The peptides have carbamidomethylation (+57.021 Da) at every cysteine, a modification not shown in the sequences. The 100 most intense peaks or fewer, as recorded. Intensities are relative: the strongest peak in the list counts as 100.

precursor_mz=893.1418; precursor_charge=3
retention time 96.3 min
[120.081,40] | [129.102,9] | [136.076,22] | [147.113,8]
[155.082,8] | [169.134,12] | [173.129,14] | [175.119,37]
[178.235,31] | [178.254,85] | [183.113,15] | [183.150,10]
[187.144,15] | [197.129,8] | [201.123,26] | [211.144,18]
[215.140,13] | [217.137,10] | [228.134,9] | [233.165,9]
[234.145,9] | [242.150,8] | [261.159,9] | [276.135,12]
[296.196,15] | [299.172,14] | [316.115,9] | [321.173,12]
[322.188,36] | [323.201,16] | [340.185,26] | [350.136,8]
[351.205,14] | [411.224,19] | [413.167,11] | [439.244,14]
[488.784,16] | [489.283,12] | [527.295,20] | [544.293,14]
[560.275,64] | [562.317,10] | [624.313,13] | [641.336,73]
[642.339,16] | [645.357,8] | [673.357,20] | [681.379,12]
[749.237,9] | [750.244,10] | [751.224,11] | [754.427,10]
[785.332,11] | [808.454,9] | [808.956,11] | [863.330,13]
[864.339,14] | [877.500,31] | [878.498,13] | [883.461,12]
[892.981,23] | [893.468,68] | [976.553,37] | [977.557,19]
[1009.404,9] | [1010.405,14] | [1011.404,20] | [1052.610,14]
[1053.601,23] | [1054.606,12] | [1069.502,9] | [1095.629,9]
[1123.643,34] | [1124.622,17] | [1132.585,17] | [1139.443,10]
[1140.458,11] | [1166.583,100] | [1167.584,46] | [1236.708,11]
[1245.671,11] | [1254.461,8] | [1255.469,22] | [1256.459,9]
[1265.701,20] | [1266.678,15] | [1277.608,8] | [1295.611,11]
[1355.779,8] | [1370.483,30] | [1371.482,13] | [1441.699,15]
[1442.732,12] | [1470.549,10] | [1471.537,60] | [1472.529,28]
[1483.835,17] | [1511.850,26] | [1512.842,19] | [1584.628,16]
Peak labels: 175.119 [y1 +R]; 544.293 [y6]; 641.336 [y7 +P]; 321.173 [y7^2]; 754.427 [y8 +L]; 883.461 [y9 +E]; 1166.583 [y12 +PGE]; 1441.699 [y14 +FQ]; 1132.585 [y22^2]; 527.295 [b4]; 681.379 [b6 +PG]; 877.500 [b8 +PV]; 439.244 [b8^2]; 976.553 [b9 +V]; 488.784 [b9^2]; 1123.643 [b10 +F]; 562.317 [b10^2]; 1236.708 [b11 +I]; 1511.850 [b13 +FQ]; 624.313 [y7-17]; 1277.608 [y13-17]; 1095.629 [a10]; 1483.835 [a13]; 296.196 [int. PVV]; 316.115 [int. GEE]; 340.185 [int. ELP]; 351.205 [int. PGPV]; 413.167 [int. PGEE]; 120.081 [immonium F]; 489.283 [b9^2 isotope]; 642.339 [y7 isotope]; 878.498 [b8 isotope]; 977.557 [b9 isotope]; 1167.584 [y12 isotope]; 1512.842 [b13 isotope]
Best hit: RQELPGPVVFIFQPGEELPPGGASR
How sure: confident
Share of listed intensity explained: 41%
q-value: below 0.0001
Observed mass: 2676.404 Da

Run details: The sample is from Moorella thermoacetica ATCC 39073. Sample conditions: strain: ATCC 39073. The enzyme used for digestion was trypsin. Mass spectrometer Orbitrap Fusion Lumos, fragmentation HCD.